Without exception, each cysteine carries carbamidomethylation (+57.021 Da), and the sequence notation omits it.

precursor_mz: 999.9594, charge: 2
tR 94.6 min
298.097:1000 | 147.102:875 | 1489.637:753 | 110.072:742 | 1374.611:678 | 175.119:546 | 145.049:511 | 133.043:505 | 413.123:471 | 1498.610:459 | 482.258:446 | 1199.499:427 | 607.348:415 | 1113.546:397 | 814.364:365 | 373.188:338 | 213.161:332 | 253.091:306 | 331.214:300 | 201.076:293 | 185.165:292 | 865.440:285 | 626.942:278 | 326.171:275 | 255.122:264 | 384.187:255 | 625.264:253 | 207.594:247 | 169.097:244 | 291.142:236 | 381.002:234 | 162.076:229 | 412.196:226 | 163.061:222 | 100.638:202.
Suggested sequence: VICHDTCTFEEIYGVR
ID confidence: almost certain, 99%
Modified residues: only the fixed ones | Monoisotopic mass: 1997.8975 Da | Precursor error: +3.4 ppm | Precursor neutral mass: 1997.904 Da | Residues whose order the peaks leave open: V1-I2, T6-C7, T8-F9, I12-Y13, G14-V15
What each peak is: imm. H = 110.072 | imm. C(cam) = 133.043 | y1 = 175.119 | a2 = 185.165 | b2 = 213.161 | y3 = 331.214 | b3 = 373.188 | internal CHD = 413.123 | y5 = 607.348 | b5 = 625.264 | y7 = 865.440 | y9 = 1113.546 | y11 = 1374.611 | y12 = 1489.637

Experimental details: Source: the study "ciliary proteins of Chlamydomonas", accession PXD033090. Sampled organism(s): Chlamydomonas reinhardtii. The sample: strain: 21gr (CC-1690, mt+); genotype: wild type; material: cilia. Digested with trypsin. Peptides were fragmented with HCD and the spectra were recorded on Q Exactive HF.